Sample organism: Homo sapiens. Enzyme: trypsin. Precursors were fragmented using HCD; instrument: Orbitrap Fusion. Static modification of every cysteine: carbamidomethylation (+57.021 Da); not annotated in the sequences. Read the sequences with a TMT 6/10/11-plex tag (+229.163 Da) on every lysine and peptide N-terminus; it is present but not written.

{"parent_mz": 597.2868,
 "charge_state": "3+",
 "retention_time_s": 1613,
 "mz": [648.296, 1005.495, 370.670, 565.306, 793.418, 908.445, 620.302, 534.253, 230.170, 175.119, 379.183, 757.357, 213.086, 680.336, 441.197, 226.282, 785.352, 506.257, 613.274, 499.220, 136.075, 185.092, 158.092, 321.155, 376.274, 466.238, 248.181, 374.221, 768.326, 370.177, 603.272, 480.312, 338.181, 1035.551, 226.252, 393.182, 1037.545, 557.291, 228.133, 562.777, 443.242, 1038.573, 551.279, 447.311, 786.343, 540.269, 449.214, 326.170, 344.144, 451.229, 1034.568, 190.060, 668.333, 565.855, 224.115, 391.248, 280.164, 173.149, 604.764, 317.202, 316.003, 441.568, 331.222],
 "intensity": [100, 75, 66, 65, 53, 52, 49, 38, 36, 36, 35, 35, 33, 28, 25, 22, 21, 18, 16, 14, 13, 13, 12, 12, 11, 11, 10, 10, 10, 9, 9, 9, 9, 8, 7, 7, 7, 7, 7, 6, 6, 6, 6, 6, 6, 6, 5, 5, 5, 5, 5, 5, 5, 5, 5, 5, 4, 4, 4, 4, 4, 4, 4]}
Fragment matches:
- y(1) +R, 175.119
- y(2) +Y, 338.181
- y(3) +Q, 466.238
- y(4) +V, 565.306
- y(5) +D, 680.336
- y(6) +L, 793.418
- y(7) +D, 908.445
- y(8) +P, 1005.495
- b(1) +S, 317.202
- b(2) +G, 374.221
- b(3) +C, 534.253
- b(4) +N, 648.296
- b(5) +H, 785.352
- b(5)^2, 393.182
- b(7)^2 +PD, 499.220
- b(9)^2 +LD, 613.274
- y(1)-17, 158.092
- y(2)-17, 321.155
- y(3)-17, 449.214
- y(9)-18^2, 562.777
- b(5)-17, 768.326
- b(9)-17^2, 604.764
- a(3), 506.257
- a(4), 620.302
- a(5), 757.357
- int. PD-28, 185.092
- int. PD, 213.086
- int. VQ, 228.133
- int. PDL, 326.170
- int. DLD, 344.144
- int. PDLD, 441.197
- int. PDLDV, 540.269
- imm(Y), 136.075
- tag ion, 230.170
Sequences that fit:
- SGCNHPDLDVQYR (confidence 99%)
Modifications: only the fixed ones
Formula: C72[13C]4H117N22[15N]O25S
Mass error: -1.7 ppm
Backbone bonds with an ion: 12 of 12
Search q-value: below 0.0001
Protein match: Urokinase plasminogen activator surface receptor (PLAUR, Q03405)
Protein positions: 291-303